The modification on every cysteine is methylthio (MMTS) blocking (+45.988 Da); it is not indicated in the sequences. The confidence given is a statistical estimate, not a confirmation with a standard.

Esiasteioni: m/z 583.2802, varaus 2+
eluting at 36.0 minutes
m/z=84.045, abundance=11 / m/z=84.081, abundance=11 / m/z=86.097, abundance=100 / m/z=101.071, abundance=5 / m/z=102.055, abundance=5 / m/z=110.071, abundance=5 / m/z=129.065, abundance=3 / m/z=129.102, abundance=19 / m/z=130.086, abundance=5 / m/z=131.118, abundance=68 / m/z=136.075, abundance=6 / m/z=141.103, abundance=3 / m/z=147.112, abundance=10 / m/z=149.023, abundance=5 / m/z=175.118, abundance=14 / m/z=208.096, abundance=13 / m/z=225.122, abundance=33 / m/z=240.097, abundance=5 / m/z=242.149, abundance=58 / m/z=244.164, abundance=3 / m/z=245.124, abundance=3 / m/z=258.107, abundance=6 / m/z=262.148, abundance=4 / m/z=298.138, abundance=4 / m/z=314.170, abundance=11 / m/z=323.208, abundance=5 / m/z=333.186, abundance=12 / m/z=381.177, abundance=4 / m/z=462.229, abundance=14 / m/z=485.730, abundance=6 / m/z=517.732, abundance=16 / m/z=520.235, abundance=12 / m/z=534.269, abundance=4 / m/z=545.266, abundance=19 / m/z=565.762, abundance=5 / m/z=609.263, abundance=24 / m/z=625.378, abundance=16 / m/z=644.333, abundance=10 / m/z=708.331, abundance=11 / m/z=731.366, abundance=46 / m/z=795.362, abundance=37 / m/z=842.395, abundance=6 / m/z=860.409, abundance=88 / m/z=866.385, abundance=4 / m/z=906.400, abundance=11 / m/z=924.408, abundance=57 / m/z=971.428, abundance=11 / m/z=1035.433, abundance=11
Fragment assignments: 175.118 [y1] | 262.148 [y2] | 333.186 [y3] | 462.229 [y4] | 609.263 [y5] | 708.331 [y6] | 795.362 [y7] | 924.408 [y8] | 242.149 [b2] | 245.124 [y2-NH3] | 545.266 [y5-CH4SO] | 644.333 [y6-CH4SO] | 731.366 [y7-CH4SO] | 860.409 [y8-CH4SO] | 906.400 [y8-H2O] | 1035.433 [y9-NH3] | 517.732 [y9-H2O 2+] | 225.122 [b2-NH3] | 240.097 [internal QE-H2O] | 258.107 [internal QE] | 84.045 [imm E-H2O] | 86.097 [imm L/I] | 101.071 [imm Q] | 102.055 [imm E]
Match: LQESVM(+15.99)EASR - very high
Error: +1.2 ppm; Measured neutral mass: 1164.546 Da; Stretches of unproven order: L1-Q2

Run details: Organism(s): Homo sapiens. Conditions of this sample: strain: HEK293T; material: cells (anti-FLAG immunoprecipitate); treatment: empty vector control; time: 48 h after transfection; extract: glycine eluate, trypsin digest. The protease here was trypsin. Spectra were recorded on Q Exactive using HCD fragmentation.